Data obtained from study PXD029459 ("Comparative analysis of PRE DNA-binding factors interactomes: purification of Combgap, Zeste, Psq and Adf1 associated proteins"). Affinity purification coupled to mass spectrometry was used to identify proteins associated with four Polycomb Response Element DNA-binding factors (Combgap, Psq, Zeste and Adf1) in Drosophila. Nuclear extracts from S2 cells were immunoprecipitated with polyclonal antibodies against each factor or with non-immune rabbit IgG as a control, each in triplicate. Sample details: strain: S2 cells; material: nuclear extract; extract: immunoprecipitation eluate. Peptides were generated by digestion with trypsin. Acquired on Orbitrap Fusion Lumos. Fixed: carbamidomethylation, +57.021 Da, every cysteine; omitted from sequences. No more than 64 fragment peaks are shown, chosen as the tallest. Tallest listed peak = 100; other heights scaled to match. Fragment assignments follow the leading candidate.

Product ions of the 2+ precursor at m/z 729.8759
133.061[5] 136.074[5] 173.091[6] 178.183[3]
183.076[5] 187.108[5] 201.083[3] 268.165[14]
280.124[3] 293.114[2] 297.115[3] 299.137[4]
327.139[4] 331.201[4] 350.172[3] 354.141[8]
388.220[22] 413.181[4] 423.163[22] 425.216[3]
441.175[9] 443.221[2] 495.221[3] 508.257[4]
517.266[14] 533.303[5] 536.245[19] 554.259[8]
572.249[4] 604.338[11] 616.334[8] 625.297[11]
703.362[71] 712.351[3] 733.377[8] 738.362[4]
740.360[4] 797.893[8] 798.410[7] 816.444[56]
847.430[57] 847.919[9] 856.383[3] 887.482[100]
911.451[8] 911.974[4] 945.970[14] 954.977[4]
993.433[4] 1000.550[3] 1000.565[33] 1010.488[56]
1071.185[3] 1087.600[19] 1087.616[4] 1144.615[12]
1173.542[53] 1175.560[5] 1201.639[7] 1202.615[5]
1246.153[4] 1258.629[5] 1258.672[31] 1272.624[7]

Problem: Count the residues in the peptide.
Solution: Length: 16 residues.

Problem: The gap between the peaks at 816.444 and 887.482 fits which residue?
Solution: The interval measures 71.038 and matches alanine (A), residue mass 71.037.

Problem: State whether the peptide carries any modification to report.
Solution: No reportable modification.

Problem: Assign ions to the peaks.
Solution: 331.20 [y3 +PSK] | 388.22 [y4 +G] | 517.27 [y5 +E] | 616.33 [y6 +V] | 703.36 [y7 +S] | 816.44 [y8 +I] | 887.48 [y9 +A] | 1000.57 [y10 +L] | 1087.60 [y11 +S] | 1144.62 [y12 +G] | 1201.64 [y13 +G] | 1258.67 [y14 +G] | 183.08 [b2-H2O] | 297.12 [b4-H2O] | 354.14 [b5-H2O] | 441.18 [b6-H2O] | 554.26 [b7-H2O] | 625.30 [b8-H2O] | 173.09 [a2]

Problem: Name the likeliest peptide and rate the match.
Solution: EAGGGSLAISVEGPSK - very high
Looks chimeric with: VSVYYNEASAVTR [z=2] - 187.11 [b2] | 533.30 [y5] | 604.34 [y6] | 847.43 [y8] | 1010.49 [y9] | 1272.62 [y11]